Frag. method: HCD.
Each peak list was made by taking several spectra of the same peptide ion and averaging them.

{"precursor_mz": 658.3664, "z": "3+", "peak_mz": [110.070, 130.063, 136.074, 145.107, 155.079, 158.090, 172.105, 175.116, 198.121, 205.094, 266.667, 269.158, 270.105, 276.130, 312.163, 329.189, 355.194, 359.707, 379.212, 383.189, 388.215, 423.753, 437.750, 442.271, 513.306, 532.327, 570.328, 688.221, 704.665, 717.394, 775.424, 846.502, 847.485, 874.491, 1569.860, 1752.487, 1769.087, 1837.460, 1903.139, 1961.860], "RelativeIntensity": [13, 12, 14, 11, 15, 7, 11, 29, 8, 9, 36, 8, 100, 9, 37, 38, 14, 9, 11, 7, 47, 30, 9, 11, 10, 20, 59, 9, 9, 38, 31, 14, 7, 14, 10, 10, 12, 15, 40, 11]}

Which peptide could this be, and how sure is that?
  [iTRAQ4plex]-K[iTRAQ4plex]DWGVPGDLFGALPGR [0.99]

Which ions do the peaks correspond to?
whole tag at 145.107, internal PG at 155.079, y1-NH3+ at 158.090, y1+ at 175.116, internal FG at 205.094, b2++ at 266.667, internal PGD at 270.105, internal FGA at 276.130, y3-NH3+ at 312.163, y3+ at 329.189, b3++ at 359.707, b4-H2O++ at 379.212, internal PGDL at 383.189, b4++ at 388.215, b5++ at 437.750, y4+ at 442.271, y5+ at 513.306, b2+ at 532.327, y6+ at 570.328, y7+ at 717.394, b4+ at 775.424, a5+ at 846.502, b5+ at 874.491

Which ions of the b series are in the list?
b2, b3, b4 and b5.

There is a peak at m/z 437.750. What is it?
The peak at m/z 437.750 is b5++: the first 5 residues (KDWGV), charge 2+.